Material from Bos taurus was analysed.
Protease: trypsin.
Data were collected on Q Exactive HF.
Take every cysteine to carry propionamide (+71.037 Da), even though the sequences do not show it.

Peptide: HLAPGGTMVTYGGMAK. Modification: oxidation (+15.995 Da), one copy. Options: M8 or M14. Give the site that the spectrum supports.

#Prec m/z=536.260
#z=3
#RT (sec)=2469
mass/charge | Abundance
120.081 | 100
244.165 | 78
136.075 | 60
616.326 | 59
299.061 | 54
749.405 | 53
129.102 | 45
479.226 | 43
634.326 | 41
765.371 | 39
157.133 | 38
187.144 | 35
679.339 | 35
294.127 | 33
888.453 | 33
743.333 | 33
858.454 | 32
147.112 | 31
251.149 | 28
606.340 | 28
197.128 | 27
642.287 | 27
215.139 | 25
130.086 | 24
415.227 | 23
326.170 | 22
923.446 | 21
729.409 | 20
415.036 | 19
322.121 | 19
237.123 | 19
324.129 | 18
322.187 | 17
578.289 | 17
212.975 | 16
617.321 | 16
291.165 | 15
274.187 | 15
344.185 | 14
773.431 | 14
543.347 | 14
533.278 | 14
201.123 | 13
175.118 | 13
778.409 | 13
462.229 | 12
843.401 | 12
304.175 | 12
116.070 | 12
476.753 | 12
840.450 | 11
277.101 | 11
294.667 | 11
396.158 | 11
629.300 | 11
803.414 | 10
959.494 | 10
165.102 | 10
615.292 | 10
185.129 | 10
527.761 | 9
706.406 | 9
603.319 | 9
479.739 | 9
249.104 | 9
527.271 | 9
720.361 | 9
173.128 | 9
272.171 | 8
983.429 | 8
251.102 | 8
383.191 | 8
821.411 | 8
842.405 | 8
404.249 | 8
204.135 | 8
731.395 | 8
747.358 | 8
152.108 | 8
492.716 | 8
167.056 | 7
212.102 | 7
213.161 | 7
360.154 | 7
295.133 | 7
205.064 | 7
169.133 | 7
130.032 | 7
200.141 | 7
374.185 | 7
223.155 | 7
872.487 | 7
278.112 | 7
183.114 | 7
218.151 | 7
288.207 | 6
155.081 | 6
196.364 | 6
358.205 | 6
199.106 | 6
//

y(5) at 479.226, y(7) at 743.333 and b(8) at 765.371 will fit M14 but will not fit M8. The site is M14, and the peptide is written HLAPGGTMVTYGGM[+15.9949]AK.

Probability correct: 99%
Ions assigned: y(1) 147.112; y(2) 218.151; y(5) 479.226; y(6) 642.287; y(7) 743.333; y(8) 842.405; b(2) 251.149; b(3) 322.187; b(6) 533.278; b(7) 634.326; b(8) 765.371; b(8)++ 383.191; y(1)-H2O 129.102; y(1)-NH3 130.086; y(2)-NH3 201.123; y(4)-CH4SO 358.205; y(5)-CH4SO 415.227; y(6)-CH4SO 578.289; y(7)-CH4SO 679.339; y(8)-CH4SO 778.409; b(3)-H2O 304.175; b(7)-H2O 616.326; b(8)-H2O 747.358; b(8)-H2O++ 374.185; a(2) 223.155; internal-PGG 212.102; internal-YGG 278.112; imm. Y 136.075